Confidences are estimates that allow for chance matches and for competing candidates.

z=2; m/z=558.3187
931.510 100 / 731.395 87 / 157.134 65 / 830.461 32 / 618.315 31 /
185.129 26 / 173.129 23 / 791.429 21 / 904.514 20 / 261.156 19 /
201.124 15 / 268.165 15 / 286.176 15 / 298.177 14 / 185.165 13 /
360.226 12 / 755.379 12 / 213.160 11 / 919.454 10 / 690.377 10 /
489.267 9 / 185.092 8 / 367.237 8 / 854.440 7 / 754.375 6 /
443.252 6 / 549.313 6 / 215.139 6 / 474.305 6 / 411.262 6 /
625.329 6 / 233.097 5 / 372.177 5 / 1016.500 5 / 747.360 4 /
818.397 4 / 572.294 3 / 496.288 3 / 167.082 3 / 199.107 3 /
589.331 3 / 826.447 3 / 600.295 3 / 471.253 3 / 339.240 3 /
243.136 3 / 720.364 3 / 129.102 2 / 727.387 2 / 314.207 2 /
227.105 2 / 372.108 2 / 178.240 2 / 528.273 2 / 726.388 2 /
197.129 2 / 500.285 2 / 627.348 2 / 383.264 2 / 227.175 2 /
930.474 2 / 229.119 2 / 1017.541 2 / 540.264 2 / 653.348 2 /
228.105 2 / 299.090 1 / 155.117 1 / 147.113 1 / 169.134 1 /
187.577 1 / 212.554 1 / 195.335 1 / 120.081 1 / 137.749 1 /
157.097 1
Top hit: AITVLEEVGGK
Chance of being right: 0.65
Could also be: ALTVLEEVGGK, probability 0.35
These differ only by I and L, which have the same mass.
Marked peaks, taking the likeliest candidate: y1 147.113 | y3 261.156 | y4 360.226 | y5 489.267 | y6 618.315 | y7 731.395 | y8 830.461 | y9 931.510 | b2 185.129 | b3 286.176 | y1-H2O 129.102 | y5-H2O 471.253 | y6-H2O 600.295 | b3-H2O 268.165 | b4-H2O 367.237 | a2 157.134 | precursor-H2O++ 549.313 | int VG 157.097 | int TV-CO 173.129 | int VL-CO 185.165 | int IT-H2O 197.129 | int TV 201.124 | int VL 213.160 | int IT 215.139 | int EV 229.119 | int LE 243.136 | int ITV 314.207 | int LEE 372.177 | int TVLE 443.252

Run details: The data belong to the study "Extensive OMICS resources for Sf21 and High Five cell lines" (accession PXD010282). Organisms in this study: Spodoptera frugiperda and Trichoplusia ni. Sample conditions: strain: High Five; material: cells; extract: tryptic peptides, high pH reversed-phase prefractionated; method: MaxQuant Andromeda peak list, HCD FTMS. Proteins were proteolysed with trypsin. Fragment m/z values are singly charged equivalents where a charge could be assigned, and as recorded otherwise.